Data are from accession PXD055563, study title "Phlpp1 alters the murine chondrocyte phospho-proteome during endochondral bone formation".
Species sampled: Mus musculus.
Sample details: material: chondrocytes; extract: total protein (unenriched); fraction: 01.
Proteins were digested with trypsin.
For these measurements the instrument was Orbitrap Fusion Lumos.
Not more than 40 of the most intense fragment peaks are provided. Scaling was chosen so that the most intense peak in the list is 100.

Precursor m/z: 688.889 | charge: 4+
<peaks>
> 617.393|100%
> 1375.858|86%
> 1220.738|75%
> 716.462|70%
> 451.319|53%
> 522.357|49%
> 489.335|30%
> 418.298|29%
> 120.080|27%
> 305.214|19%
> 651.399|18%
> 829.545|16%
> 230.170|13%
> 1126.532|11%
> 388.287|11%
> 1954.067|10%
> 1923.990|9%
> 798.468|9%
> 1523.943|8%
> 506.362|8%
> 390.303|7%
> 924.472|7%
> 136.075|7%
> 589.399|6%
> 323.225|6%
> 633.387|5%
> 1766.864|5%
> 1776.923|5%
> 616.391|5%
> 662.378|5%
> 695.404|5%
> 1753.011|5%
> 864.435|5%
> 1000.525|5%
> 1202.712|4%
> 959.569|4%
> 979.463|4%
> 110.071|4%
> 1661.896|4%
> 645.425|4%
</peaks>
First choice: (+304.21)-LAQVIFDK(+304.21)NDSDFEAK(+304.21) (99%)
Elemental formula: C106[13C]21H201N23[15N]6O37 | Bonds covered: 13 of 15 | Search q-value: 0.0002 | Species: Mus musculus | Order not fixed by the main ion series: N9-D10, S11-D12
Peak annotations: 120.080 [immonium F]; 305.214 [cleaved tag]; 390.303 [a1]; 418.298 [b1]; 451.319 [y1]; 489.335 [b2]; 522.357 [y2]; 589.399 [a3]; 617.393 [b3]; 633.387 [y3-H2O]; 651.399 [y3]; 662.378 [int(DK(+304.21)N)]; 695.404 [int(FDK(+304.21))]; 716.462 [b4]; 798.468 [y4]; 829.545 [b5]; 1000.525 [y6]; 1523.943 [b8]; 1661.896 [y9]; 1753.011 [b10]; 1776.923 [y10]; 1923.990 [y11]